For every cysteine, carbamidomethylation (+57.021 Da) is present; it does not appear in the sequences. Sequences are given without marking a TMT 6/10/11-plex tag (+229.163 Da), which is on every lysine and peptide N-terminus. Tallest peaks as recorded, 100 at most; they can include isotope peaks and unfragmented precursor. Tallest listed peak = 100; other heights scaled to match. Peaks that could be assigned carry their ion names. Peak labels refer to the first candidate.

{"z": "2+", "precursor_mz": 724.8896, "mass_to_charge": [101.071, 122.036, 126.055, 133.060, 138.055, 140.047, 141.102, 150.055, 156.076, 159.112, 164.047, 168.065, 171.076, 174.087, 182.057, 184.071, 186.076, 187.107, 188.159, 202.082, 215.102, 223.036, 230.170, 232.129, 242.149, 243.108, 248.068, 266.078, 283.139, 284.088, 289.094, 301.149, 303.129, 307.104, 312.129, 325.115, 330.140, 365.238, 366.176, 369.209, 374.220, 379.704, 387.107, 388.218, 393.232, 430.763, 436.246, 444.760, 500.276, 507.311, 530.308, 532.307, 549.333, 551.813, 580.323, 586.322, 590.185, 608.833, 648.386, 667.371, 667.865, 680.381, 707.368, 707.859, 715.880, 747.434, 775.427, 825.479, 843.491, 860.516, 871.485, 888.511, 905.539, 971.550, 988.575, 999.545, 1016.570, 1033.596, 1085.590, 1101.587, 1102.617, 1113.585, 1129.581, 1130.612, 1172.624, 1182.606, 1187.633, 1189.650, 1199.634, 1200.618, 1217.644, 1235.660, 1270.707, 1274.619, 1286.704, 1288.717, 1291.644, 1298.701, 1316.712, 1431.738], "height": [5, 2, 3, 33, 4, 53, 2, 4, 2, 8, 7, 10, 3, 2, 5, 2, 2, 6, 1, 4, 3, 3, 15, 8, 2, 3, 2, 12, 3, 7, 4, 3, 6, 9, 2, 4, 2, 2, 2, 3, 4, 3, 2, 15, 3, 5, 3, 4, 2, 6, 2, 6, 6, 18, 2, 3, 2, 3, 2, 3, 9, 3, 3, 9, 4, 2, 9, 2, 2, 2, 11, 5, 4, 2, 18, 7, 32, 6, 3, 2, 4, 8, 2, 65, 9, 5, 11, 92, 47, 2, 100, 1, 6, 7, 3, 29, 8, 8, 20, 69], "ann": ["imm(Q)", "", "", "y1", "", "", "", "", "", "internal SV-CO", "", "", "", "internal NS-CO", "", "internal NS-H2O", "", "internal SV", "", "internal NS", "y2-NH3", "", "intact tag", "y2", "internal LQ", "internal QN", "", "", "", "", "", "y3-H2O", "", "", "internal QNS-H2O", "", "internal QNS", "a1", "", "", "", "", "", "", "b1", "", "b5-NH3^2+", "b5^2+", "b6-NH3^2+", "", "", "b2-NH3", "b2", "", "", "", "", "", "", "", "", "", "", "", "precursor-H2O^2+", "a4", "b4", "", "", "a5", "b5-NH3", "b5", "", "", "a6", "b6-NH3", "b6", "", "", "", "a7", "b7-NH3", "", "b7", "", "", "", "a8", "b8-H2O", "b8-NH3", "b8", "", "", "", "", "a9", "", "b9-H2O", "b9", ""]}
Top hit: YRPELQNSVN (prob. 99%)
Formula: C60[13C]4H102N17[15N]O20
Error: +1.7 ppm
Source protein: Uncharacterized protein (NEMVEDRAFT_v1g238805, A7RJU3)
Residues: 369-378
Measured neutral mass: 1447.765 Da
Order not fixed by the main ion series: P3-E4

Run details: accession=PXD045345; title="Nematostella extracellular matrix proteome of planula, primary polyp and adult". Taxonomy: Nematostella vectensis. Recorded for this sample: material: decellularized mesoglea (extracellular matrix). Peptides were produced with trypsin as the protease. Analysis was carried out on Q Exactive.